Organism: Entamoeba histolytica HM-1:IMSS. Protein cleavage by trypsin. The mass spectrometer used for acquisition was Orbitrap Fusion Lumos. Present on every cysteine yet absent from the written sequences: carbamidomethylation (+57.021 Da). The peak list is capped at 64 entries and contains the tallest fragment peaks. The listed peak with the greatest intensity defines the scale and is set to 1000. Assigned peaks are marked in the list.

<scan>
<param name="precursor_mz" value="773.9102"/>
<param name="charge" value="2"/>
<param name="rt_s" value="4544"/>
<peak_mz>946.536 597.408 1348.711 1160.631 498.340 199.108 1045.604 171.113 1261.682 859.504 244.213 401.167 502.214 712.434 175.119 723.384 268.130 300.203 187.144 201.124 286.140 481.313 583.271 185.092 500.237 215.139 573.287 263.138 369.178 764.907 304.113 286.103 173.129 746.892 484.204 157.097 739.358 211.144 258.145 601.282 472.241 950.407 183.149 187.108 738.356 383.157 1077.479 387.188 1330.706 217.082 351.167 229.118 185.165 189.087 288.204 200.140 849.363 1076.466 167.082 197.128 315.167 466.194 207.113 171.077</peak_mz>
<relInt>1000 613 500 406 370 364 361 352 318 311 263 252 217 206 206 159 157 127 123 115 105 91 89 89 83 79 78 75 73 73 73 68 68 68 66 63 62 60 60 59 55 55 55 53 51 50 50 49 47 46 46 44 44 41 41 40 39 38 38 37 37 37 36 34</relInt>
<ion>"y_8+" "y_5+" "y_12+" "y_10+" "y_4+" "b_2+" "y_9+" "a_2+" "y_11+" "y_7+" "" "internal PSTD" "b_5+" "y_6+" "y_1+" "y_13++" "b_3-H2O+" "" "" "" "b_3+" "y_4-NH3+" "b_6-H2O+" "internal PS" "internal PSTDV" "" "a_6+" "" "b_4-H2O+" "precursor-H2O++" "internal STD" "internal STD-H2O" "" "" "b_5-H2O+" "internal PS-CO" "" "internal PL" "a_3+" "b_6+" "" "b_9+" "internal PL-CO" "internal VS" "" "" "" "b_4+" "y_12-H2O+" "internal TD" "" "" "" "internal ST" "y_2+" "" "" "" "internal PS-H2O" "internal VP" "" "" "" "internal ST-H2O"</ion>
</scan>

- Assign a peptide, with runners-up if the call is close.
  TPSTDVSFDVPLLR (prob. 0.99)